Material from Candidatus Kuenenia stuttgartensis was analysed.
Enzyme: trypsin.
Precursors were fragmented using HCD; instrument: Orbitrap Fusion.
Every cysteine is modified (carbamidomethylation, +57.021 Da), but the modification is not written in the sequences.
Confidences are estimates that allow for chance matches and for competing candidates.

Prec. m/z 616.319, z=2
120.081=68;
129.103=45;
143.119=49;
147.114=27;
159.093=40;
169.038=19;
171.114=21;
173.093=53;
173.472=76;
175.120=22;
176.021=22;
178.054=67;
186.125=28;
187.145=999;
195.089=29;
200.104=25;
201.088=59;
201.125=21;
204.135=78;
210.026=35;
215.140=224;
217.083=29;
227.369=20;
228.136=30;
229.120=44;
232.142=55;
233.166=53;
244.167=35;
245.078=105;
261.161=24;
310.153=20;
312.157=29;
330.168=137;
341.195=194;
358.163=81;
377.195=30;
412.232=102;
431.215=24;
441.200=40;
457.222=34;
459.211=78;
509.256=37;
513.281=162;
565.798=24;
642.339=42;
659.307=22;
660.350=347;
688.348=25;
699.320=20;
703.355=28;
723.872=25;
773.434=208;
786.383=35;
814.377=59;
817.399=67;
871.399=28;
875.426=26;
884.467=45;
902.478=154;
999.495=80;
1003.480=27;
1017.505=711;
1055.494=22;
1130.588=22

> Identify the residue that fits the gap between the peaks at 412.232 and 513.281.
The residue matching the gap of 101.049 is threonine (T), residue mass 101.048.

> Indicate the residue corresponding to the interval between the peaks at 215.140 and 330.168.
The peaks are 115.028 apart, matching aspartate (D) with residue mass 115.027.

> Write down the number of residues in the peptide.
Residue count: 11.

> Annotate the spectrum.
147.114 = y1, 204.135 = y2, 341.195 = y3, 412.232 = y4, 513.281 = y5, 660.350 = y6, 773.434 = y7, 902.478 = y8, 1017.505 = y9, 509.256 = y9²⁺, 1130.588 = y10, 565.798 = y10²⁺, 215.140 = b2, 330.168 = b3, 459.211 = b4, 129.103 = y1-H2O, 186.125 = y2-H2O, 642.339 = y6-H2O, 884.467 = y8-H2O, 999.495 = y9-H2O, 312.157 = b3-H2O, 441.200 = b4-H2O, 187.145 = a2, 431.215 = a4, 173.093 = internal-TA, 195.089 = internal-HG, 201.125 = internal-LD-CO, 217.083 = internal-DE-CO, 229.120 = internal-LD, 233.166 = internal-LF-CO, 245.078 = internal-DE, 261.161 = internal-LF, 310.153 = internal-TAH, 358.163 = internal-LDE, 457.222 = internal-FTAH, 120.081 = Imm-F

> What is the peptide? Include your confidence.
TLDELFTAHGK
Reliability: 0.99